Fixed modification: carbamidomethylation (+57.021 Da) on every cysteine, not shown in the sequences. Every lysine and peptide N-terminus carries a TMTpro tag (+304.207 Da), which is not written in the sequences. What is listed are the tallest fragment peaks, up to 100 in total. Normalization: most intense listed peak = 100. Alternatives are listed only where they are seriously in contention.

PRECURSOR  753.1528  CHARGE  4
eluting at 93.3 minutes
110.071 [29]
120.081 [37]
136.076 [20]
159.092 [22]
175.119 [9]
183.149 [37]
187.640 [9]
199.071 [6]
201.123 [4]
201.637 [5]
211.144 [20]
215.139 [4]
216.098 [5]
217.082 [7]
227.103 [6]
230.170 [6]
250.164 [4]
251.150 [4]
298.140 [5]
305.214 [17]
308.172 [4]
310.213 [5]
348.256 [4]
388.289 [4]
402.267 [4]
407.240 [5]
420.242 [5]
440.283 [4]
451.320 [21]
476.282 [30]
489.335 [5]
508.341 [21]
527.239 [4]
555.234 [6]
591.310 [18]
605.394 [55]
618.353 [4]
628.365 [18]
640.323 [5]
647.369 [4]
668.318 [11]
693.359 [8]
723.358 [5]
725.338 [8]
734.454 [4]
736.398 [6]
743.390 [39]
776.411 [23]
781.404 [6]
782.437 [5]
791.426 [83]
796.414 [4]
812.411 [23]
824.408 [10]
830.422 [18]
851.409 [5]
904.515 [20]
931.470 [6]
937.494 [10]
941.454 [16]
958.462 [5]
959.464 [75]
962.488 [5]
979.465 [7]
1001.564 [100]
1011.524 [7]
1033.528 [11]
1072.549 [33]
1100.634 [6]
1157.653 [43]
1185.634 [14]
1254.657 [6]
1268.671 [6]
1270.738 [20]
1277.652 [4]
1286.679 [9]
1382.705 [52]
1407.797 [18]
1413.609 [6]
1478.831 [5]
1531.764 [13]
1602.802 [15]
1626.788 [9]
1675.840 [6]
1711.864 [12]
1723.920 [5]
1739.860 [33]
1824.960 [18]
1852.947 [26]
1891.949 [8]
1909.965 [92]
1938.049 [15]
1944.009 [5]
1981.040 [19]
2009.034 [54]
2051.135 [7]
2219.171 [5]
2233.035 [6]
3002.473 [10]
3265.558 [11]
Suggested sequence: PPEDSEIITNMAHLGVPIVTDSTLR
ID confidence: 0.99
Other contenders: none in contention
Mods: only the fixed ones
Chemical formula: C125[13C]7H218N32[15N]2O43S
Theoretical neutral mass: 3008.5813 Da
Precursor error: +0.3 ppm
Bonds covered: 19 of 24
Organism: Rattus norvegicus
Measured neutral mass: 3008.582 Da
Labelled peaks:
ion	m/z
H immonium	110.071
y1	175.119
int PI-CO	183.149
int SE-H2O	199.071
int VT	201.123
int PI	211.144
int IT	215.139
int TN	216.098
int SE	217.082
int PE	227.103
int HL	251.150
intact tag	305.214
int HLG	308.172
int VPI	310.213
b1	402.267
int HLGV	407.240
y4	476.282
y5	591.310
b3	628.365
b4	743.390
y7	791.426
b5-H2O	812.411
b5	830.422
y8	904.515
a6	931.470
b6-H2O	941.454
b6	959.464
y9	1001.564
b7	1072.549
y10	1100.634
y11	1157.653
b8	1185.634
b9-H2O	1268.671
y12	1270.738
b9	1286.679
b10-H2O	1382.705
y13	1407.797
y14	1478.831
b11	1531.764
b12	1602.802
a13	1711.864
y16	1723.920
b13	1739.860
y17	1824.960
b14	1852.947
b15-H2O	1891.949
b15	1909.965
y18	1938.049
a16	1981.040
b16	2009.034
y19	2051.135
b18	2219.171

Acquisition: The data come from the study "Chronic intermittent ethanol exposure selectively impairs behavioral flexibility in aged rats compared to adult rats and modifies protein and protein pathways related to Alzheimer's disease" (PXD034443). Source organism: Rattus norvegicus. Conditions of this sample: material: hippocampus; time: young adult (8 weeks old at start); tmt mix: ethanol gavage and water gavage rats; fraction: 24. The enzyme used for digestion was trypsin. Source instrument: Q Exactive HF.